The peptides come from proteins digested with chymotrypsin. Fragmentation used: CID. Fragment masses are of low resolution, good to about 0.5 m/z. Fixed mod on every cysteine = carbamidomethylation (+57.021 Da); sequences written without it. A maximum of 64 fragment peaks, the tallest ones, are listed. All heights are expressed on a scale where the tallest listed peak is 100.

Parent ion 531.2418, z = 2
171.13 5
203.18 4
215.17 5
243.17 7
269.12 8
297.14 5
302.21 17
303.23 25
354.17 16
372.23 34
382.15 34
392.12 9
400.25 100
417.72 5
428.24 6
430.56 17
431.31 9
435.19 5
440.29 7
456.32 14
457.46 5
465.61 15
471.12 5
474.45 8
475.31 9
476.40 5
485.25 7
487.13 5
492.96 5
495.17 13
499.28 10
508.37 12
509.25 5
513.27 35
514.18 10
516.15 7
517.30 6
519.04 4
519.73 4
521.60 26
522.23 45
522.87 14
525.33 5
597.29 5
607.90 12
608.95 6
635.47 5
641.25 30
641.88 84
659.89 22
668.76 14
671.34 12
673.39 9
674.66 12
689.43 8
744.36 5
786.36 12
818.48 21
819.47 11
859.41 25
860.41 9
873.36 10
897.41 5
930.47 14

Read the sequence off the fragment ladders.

The precursor sits at m/z 531.2418 with charge 2+, so the neutral mass is 1060.469 Da.

y series, C-terminal residue first, counted from water plus a proton (19.018):
y ion 597.29: +578.27 = a gap of unknown composition
y ion 744.36: +147.07 = perhaps F, or M(+15.99)
y ion 859.41: +115.05 = D
y ion 930.47: +71.06 = A
Spacing between the final y ion and MH+: 131.01 = M

b-ion ladder, read starting at the N-terminus, from a single proton (1.007):
b2 203.18: +202.17 = possibly A + M, or D + S, or T + T
b ion 673.39: +470.21 = a gap of unknown composition
b ion 786.36: +112.97 = L/I
b ion 873.36: +87.00 = S
What remains between the final b ion and the whole peptide (MH+, less water)? 170.11 = possibly A + V, or G + L/I

Joining the ladders at b 673.39 and y 597.29: 208.20 = possibly A + H

That gives MAD[147.07][208.20]LS[170.11]; these steps do not settle the rest. Mass does not tell L from I, so L stands for either.

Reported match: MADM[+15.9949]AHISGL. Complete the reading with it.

147.07 Da is M[+15.9949], whose residues add up to 147.035.
208.20 Da is AH, whose residues add up to 208.096.
170.11 Da is GL, whose residues add up to 170.106.
Its calculated mass is 1060.468 Da, and the precursor gives 1060.469.

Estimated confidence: 0.99
Peak assignments: 522.23 precursor-H2O++; 372.23 y4-NH3 or y7++; 859.41 y8; 930.47 y9; 508.37 y5-H2O; 786.36 b7; 873.36 b8; 860.41 y8 isotope; 673.39 b6; 509.25 y5-H2O isotope; 597.29 y6; 171.13 y2-H2O; 744.36 y7; 203.18 b2